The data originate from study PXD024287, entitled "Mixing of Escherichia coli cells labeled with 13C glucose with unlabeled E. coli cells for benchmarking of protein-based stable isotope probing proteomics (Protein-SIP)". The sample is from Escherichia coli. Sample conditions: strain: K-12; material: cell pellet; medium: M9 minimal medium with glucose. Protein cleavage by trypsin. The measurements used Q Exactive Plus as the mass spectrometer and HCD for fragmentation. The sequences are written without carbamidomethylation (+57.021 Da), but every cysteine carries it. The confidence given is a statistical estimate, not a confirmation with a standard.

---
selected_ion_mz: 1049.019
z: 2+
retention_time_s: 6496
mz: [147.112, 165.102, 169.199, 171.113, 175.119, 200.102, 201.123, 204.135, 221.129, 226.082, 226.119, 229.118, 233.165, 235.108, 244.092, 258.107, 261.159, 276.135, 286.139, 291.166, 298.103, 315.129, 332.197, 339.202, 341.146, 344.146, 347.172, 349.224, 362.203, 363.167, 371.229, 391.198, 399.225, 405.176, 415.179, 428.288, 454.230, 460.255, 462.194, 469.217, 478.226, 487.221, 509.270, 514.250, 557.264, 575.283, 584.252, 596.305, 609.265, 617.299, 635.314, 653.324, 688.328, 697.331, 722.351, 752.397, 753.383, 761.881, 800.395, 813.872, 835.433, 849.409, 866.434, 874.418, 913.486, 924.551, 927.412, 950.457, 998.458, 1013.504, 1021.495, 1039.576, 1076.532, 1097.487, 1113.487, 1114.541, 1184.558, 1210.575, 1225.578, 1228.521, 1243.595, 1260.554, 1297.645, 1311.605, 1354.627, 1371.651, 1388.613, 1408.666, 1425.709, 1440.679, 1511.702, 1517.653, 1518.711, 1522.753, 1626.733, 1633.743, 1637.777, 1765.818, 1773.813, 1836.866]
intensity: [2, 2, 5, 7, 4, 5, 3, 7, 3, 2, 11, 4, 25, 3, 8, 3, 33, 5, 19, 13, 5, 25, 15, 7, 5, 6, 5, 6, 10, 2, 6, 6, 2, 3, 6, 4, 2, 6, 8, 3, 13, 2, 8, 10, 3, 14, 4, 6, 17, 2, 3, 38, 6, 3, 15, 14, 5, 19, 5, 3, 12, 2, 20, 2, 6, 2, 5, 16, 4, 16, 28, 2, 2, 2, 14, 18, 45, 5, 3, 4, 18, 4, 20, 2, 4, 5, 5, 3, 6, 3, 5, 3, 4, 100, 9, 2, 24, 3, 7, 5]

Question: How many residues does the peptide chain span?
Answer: 18 amino acid residues.

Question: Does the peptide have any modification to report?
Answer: Modifications to report: none.

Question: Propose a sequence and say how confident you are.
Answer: LFAQDPQLYADIIMSSER
Est. probability: 99%

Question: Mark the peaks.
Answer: {"y1": 175.119, "y3": 391.198, "y4": 478.226, "y5": 609.265, "y6": 722.351, "y7": 835.433, "y8": 950.457, "y9": 1021.495, "y10": 1184.558, "y11": 1297.645, "y12": 1425.709, "y13": 1522.753, "y13^2+": 761.881, "y14": 1637.777, "y15": 1765.818, "y16": 1836.866, "b2": 261.159, "b3": 332.197, "b4": 460.255, "b5": 575.283, "b7": 800.395, "b8": 913.486, "b9": 1076.532, "y12-NH3": 1408.666, "y15-H2O^2+": 874.418, "b5-H2O": 557.264, "a2": 233.165, "internal AQ": 200.102, "internal DI-CO": 201.123, "internal PQ": 226.119, "internal DI": 229.118, "internal YA": 235.108, "internal QD": 244.092, "internal AQD": 315.129, "internal PQL": 339.202, "internal QDP": 341.146, "internal FAQ": 347.172, "internal DPQL": 454.230, "internal FAQD": 462.194, "internal PQLYAD": 688.328}
Likely also present: VADLDPSFHDLTEADFQETFNVGSFASGK, charge 3, m/z 1048.82; its peaks: y1 147.112, b2 171.113, y2 204.135, b3 286.139, y3 291.166, y4 362.203, b4 399.225, y5 509.270, b5 514.250, y6 596.305, y7 653.324, y8 752.397, y9 866.434, y10 1013.504, b10 1097.487, b11 1210.575, y12 1243.595, y13 1371.651, b14 1511.702, y14 1518.711, b15 1626.733, y15 1633.743